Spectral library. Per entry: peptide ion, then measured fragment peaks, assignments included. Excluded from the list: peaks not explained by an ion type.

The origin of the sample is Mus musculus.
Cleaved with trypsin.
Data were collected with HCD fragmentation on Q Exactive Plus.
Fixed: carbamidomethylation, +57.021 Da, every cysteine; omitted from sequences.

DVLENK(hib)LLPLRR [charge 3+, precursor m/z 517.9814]
mz:175.120 int:17.8 y1
mz:187.108 int:93.7 a2
mz:215.104 int:18.4 b2
mz:215.139 int:7.1 internal-LE-CO
mz:243.135 int:5.3 internal-LE
mz:271.183 int:3.0 y4^2
mz:327.723 int:2.3 y5^2
mz:329.183 int:6.4 internal-NK(hib)
mz:384.269 int:2.9 y6^2
mz:440.214 int:4.2 internal-ENK(hib)-H2O
mz:442.265 int:3.0 internal-NK(hib)L
mz:458.226 int:3.7 internal-ENK(hib)
mz:491.334 int:4.7 y7^2
mz:524.332 int:16.2 y4-NH3
mz:539.844 int:3.7 y8-NH3^2
mz:541.358 int:9.2 y4
mz:548.356 int:28.4 y8^2
mz:571.311 int:4.7 internal-LENK(hib)
mz:603.872 int:9.6 y9-H2O^2
mz:612.878 int:42.2 y9^2
mz:637.417 int:9.1 y5-NH3
mz:654.447 int:3.4 y5
mz:660.412 int:2.9 y10-H2O^2
mz:660.910 int:4.4 y10-NH3^2
mz:669.420 int:100.0 y10^2
mz:750.504 int:7.9 y6-NH3
mz:767.531 int:3.5 y6
mz:1078.672 int:2.4 y8-NH3
Match confidence: 90%

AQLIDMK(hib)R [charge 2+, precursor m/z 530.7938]
mz:172.109 int:4.1 a2
mz:175.119 int:18.8 y1
mz:183.077 int:36.8 b2-NH3
mz:200.104 int:87.3 b2
mz:313.188 int:15.4 b3
mz:346.180 int:6.8 internal-MK(hib)
mz:372.225 int:6.8 y2-NH3
mz:389.251 int:5.2 y2
mz:461.208 int:3.8 internal-DMK(hib)
mz:486.271 int:7.2 y7-H2O^2
mz:520.293 int:38.0 y3
mz:618.295 int:3.6 y4-NH3
mz:635.321 int:54.9 y4
mz:748.405 int:60.6 y5
mz:861.490 int:100.0 y6
mz:972.529 int:12.2 y7-NH3
Match confidence: 90%

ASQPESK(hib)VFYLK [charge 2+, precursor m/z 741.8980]
mz:101.071 int:98.7 imm. Q
mz:120.081 int:10.3 imm. F
mz:129.102 int:19.2 y1-H2O
mz:130.087 int:16.3 y1-NH3
mz:131.082 int:11.2 a2
mz:136.076 int:24.4 imm. Y
mz:141.066 int:25.5 b2-H2O
mz:147.113 int:34.7 y1
mz:159.077 int:12.8 b2
mz:198.088 int:14.2 internal-SQ-H2O
mz:199.108 int:20.1 internal-PE-CO
mz:216.098 int:12.4 internal-SQ
mz:227.103 int:26.2 internal-PE
mz:260.197 int:33.1 y2
mz:269.125 int:23.3 b3-H2O
mz:302.172 int:10.3 internal-SK(hib)
mz:314.135 int:14.4 internal-PES
mz:401.241 int:17.7 internal-SK(hib)V
mz:410.209 int:10.4 internal-VFY
mz:423.261 int:27.2 y3
mz:528.268 int:40.4 internal-PESK(hib)
mz:570.330 int:51.2 y4
mz:598.832 int:25.3 y9^2
mz:599.339 int:26.3 y9^2 13C
mz:627.338 int:32.3 internal-PESK(hib)V
mz:653.858 int:12.8 y10-H2O^2
mz:654.361 int:15.7 y10-H2O^2 13C
mz:669.401 int:28.6 y5
mz:774.407 int:25.2 internal-PESK(hib)VF
mz:970.563 int:36.0 y7
mz:1099.603 int:21.6 y8
mz:1196.661 int:100.0 y9
Match confidence: 90%